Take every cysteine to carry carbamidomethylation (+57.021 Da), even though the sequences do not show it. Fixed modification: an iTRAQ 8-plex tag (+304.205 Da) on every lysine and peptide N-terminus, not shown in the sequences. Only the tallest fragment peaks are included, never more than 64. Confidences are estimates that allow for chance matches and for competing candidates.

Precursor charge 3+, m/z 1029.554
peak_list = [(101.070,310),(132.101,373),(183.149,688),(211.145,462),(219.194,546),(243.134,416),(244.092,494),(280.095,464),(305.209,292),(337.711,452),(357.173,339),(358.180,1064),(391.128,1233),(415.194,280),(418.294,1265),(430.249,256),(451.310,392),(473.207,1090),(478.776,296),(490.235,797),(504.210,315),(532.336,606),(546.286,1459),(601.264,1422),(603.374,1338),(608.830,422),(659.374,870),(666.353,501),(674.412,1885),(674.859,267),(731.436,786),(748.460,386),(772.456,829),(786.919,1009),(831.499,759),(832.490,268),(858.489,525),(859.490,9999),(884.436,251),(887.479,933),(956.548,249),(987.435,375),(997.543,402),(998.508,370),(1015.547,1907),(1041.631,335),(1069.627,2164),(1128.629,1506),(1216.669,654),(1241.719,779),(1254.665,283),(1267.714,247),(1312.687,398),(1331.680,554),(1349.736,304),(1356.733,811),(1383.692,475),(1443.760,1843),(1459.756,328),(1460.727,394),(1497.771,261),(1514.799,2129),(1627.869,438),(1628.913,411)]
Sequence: LNAAGQPIM(ox)DQLASDLIQDILREEL
Chance of being right: 0.99
Modifications: oxidation on M9
Explained intensity: 82%
Cleavages seen: 22 of 24
Protein's organism: Phaeodactylum tricornutum
Neutral mass: 3085.640 Da
Peak labels: Imm-Q = 101.070, y1 = 132.101, int. PI-CO = 183.149, int. PI = 211.145, y2-H2O = 243.134, int. DQ = 244.092, whole tag = 305.209, int. DQL = 357.173, int. PIM(ox) = 358.180, int. M(ox)DQ = 391.128, int. REE = 415.194, b1 = 418.294, int. PIM(ox)D = 473.207, int. IM(ox)DQ = 504.210, b2 = 532.336, y4 = 546.286, int. PIM(ox)DQ = 601.264, b3 = 603.374, y5 = 659.374, b4 = 674.412, b5 = 731.436, y6 = 772.456, a6 = 831.499, b6 = 859.490, y7 = 887.479, b7 = 956.548, y8-H2O = 997.543, y8-NH3 = 998.508, y8 = 1015.547, a8 = 1041.631, b8 = 1069.627, y9 = 1128.629, b9 = 1216.669, y10 = 1241.719, b10 = 1331.680, y11 = 1356.733, y12 = 1443.760, b11 = 1459.756, y13-NH3 = 1497.771, y13 = 1514.799, y14 = 1627.869

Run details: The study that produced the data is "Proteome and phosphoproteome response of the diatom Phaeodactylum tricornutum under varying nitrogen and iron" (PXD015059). Organism(s): Phaeodactylum tricornutum. Peptides were produced with trypsin as the protease. Instrument: LTQ Orbitrap Velos.